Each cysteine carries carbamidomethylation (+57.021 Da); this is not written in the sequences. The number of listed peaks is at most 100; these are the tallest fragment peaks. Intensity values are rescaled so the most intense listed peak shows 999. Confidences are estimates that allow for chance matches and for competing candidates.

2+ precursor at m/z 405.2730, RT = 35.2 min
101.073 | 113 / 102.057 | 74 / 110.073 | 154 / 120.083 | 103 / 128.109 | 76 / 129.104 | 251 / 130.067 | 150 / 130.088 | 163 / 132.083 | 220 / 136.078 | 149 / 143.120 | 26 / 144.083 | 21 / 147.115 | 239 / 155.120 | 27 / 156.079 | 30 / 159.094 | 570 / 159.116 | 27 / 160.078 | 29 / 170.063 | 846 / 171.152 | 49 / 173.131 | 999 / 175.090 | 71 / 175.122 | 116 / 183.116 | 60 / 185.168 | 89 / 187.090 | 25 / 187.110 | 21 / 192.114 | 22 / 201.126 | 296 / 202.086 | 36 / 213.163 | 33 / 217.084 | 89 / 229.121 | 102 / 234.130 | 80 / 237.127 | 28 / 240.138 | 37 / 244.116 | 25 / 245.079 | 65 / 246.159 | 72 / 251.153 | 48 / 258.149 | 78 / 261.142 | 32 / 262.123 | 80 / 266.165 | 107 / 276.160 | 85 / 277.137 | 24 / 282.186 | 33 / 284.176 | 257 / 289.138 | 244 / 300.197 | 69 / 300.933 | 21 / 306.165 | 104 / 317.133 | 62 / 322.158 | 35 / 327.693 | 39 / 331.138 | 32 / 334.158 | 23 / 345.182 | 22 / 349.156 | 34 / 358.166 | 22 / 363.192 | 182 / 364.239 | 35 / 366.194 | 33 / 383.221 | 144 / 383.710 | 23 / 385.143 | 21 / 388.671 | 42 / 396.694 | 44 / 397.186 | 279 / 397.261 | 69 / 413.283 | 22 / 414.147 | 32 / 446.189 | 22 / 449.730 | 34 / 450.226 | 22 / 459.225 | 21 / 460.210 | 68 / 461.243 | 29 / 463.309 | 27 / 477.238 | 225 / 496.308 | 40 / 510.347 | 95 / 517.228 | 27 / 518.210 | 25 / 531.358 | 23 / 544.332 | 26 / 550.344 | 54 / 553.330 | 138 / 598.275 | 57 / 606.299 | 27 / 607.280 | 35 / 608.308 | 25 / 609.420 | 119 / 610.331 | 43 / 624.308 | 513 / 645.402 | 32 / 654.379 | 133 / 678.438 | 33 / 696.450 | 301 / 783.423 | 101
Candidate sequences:
1. ISVLIHK | 99%
Modified residues: none | Molecular formula: C38H68N10O9 | Monoisotopic mass: 808.5171 Da | Matched intensity: 32%
Assignments: {"147.115": "y1", "284.176": "y2", "397.261": "y3", "510.347": "y4", "609.420": "y5", "696.450": "y6", "201.126": "b2", "300.197": "b3", "413.283": "b4", "129.104": "y1-H2O", "130.088": "y1-NH3", "266.165": "y2-H2O", "678.438": "y6-H2O", "183.116": "b2-H2O", "282.186": "b3-H2O", "173.131": "a2", "364.239": "int. LIH", "463.309": "int. VLIH", "110.073": "imm(H)"}

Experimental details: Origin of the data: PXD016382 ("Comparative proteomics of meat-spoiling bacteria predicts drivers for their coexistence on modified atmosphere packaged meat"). Sample conditions: material: bacterial cells; medium: meat simulation medium; time: exponential growth phase. The enzyme used for digestion was trypsin. Spectra were recorded on Q Exactive HF-X using HCD fragmentation.